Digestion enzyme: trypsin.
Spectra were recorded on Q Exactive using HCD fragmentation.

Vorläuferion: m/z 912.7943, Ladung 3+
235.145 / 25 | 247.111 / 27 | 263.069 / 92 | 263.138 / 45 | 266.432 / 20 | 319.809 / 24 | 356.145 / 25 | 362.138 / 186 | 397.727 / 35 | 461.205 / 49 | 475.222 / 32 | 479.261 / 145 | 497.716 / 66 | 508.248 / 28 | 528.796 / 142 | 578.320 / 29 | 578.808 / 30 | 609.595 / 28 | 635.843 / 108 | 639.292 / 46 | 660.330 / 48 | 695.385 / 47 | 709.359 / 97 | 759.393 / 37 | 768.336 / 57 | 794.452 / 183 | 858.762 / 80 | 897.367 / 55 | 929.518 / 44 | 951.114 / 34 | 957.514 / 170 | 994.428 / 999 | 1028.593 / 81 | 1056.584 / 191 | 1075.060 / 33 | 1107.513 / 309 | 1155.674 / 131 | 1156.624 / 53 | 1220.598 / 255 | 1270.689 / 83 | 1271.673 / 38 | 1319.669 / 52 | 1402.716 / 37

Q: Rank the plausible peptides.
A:
#1 QERPLAVYVVDM(ox)VLLPEEMFGER (near certain)

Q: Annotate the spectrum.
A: 508.248 [y_4]; 639.292 [y_5]; 768.336 [y_6]; 897.367 [y_7]; 994.428 [y_8]; 497.716 [y_8^2+]; 1107.513 [y_9]; 1220.598 [y_10]; 1319.669 [y_11]; 660.330 [y_11^2+]; 695.385 [b_6]; 794.452 [b_7]; 397.727 [b_7^2+]; 957.514 [b_8]; 479.261 [b_8^2+]; 1056.584 [b_9]; 528.796 [b_9^2+]; 1270.689 [b_11]; 635.843 [b_11^2+]; 709.359 [b_12^2+]; 929.518 [a_8]; 1028.593 [a_9]; 235.145 [int. VY-28]; 247.111 [int. M(ox)V]; 263.069 [int. DM(ox)]; 263.138 [int. VY]; 356.145 [int. PEE]; 362.138 [int. VDM(ox)]; 461.205 [int. VVDM(ox)]; 475.222 [int. DM(ox)VL]

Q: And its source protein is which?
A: Fasciclin-like arabinogalactan protein 13 (FLA13, Q9FFH6, Arabidopsis thaliana), residues 166 to 188 (other genes whose proteins hold it: 1).

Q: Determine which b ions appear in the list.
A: b6, b7, b8, b9, b11 and b12.

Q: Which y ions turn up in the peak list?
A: y4, y5, y6, y7, y8, y9, y10 and y11.

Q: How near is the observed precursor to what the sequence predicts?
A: The calculated m/z equals 912.7960; accordingly, the error equals -1.9 ppm.